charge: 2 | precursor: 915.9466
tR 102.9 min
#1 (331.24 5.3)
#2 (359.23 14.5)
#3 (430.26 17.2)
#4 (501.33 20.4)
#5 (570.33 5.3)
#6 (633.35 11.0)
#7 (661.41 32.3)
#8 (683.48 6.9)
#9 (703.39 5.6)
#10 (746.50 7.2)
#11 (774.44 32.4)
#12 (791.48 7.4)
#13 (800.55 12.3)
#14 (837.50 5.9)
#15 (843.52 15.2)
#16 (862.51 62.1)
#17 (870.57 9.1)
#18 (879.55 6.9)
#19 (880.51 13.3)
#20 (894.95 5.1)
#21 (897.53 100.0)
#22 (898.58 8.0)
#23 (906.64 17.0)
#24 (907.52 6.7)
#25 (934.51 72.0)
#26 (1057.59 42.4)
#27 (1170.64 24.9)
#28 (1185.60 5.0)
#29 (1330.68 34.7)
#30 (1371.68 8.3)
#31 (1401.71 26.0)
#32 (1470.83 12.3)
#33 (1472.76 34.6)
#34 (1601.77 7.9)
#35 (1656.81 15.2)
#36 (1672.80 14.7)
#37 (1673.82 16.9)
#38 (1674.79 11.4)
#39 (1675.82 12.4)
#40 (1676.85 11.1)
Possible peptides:
1. (+229.16)-EAAC(+57.02)LC(+57.02)PPGWVGER: 99%
Elemental formula: C76[13C]4H124N21[15N]O23S2 | Calculated monoisotopic mass: 1829.8756 Da | Precursor error: +1.7 ppm | Intensity explained: 72% | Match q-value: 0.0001 | Precursor neutral mass: 1829.879 Da
Fragment assignments:
703.39 → y6
800.55 → y7
897.53 → y8
1057.59 → y9
1170.64 → y10
1330.68 → y11
1401.71 → y12
1472.76 → y13
359.23 → b1
430.26 → b2
501.33 → b3
661.41 → b4
774.44 → b5
934.51 → b6
1185.60 → b9
1371.68 → b10
1470.83 → b11
1656.81 → b13
879.55 → y8-H2O
880.51 → y8-NH3
331.24 → a1
633.35 → a4
746.50 → a5
898.58 → y8 M+1

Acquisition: In terms of species, the sample is from Homo sapiens. Sample conditions: run type: fraction series; strain: Jurkat; material: cells; health: T-cell acute lymphoblastic leukemia cell line; time: 4 hours; tmt channels: vehicle (DMSO) x3, ALV1 1 µM, ALV2 1 µM; fraction: 14. The digesting enzyme was trypsin. Measured on Orbitrap Fusion Lumos (CID). Fragment masses are of low resolution, good to about 0.5 m/z.